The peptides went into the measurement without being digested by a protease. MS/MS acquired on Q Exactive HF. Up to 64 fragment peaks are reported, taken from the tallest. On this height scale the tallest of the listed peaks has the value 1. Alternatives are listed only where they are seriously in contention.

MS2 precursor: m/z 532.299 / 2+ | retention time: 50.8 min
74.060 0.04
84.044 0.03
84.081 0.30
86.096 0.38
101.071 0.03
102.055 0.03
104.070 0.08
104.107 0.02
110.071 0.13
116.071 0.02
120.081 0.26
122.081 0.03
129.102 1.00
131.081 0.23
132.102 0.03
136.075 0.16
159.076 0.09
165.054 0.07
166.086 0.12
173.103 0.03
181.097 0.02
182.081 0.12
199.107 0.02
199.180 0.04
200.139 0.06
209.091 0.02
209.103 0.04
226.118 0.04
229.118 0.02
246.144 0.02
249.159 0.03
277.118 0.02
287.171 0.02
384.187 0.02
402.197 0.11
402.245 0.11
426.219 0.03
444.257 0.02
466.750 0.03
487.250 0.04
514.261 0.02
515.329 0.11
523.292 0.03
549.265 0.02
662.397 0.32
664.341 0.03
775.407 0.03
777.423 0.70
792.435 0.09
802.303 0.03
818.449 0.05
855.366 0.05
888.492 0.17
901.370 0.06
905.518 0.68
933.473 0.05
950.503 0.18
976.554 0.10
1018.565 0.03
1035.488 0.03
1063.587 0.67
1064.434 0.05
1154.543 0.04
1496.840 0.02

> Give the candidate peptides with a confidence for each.
SAKDFIRNL 99%

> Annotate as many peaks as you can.
132.102 (y1) | 246.144 (y2) | 402.245 (y3) | 515.329 (y4) | 662.397 (y5) | 777.423 (y6) | 905.518 (y7) | 976.554 (y8) | 159.076 (b2) | 287.171 (b3) | 402.197 (b4) | 549.265 (b5) | 818.449 (b7) | 466.750 (b8 2+) | 229.118 (y2-NH3) | 888.492 (y7-NH3) | 444.257 (y7-H2O 2+) | 384.187 (b4-H2O) | 131.081 (a2) | 523.292 (p-H2O 2+) | 1063.587 (p) | 200.139 (internal-AK) | 84.081 (Imm-K-NH3) | 86.096 (Imm-L/I) | 120.081 (Imm-F)

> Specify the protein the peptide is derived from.
Calcium/calmodulin-dependent protein kinase type 1D (CAMK1D, Q8IU85, Homo sapiens), residues 251 to 259.